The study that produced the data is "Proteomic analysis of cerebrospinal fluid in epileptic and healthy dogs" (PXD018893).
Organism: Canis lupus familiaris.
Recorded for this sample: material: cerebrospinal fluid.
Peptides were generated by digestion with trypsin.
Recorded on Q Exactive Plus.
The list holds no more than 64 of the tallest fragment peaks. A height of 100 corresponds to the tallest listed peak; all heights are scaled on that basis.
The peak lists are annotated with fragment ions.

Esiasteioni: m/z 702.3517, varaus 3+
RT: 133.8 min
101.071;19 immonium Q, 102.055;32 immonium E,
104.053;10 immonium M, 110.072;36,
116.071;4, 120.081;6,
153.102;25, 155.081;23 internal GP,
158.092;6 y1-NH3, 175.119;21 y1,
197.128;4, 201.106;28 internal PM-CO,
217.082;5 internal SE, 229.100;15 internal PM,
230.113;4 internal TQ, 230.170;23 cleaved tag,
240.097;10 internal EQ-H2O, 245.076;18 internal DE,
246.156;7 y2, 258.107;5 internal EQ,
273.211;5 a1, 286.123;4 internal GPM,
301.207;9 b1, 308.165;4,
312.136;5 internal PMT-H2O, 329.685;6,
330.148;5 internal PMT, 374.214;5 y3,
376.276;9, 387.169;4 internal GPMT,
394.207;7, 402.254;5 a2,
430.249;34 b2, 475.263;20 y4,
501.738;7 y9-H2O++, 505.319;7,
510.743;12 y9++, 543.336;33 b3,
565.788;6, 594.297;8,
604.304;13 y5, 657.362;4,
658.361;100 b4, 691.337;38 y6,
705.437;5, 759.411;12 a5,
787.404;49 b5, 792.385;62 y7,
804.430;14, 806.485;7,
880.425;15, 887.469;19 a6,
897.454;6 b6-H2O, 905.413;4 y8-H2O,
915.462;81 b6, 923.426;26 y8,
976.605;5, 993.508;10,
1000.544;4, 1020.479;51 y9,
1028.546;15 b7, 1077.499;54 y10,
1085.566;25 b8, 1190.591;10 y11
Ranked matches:
#1 [TMT6plex]-AELDEQLGPMTSETQAR, 0.99
Modifications: a TMT 6/10/11-plex tag on the N-terminus; Formula: C84[13C]4H146N23[15N]O33S; Monoisotopic mass: 2104.0309 Da; Error: +1.1 ppm; Share of listed intensity explained: 83%; Bonds covered: 16 of 16; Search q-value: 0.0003; Measured neutral mass: 2104.033 Da; Order taken from the database: none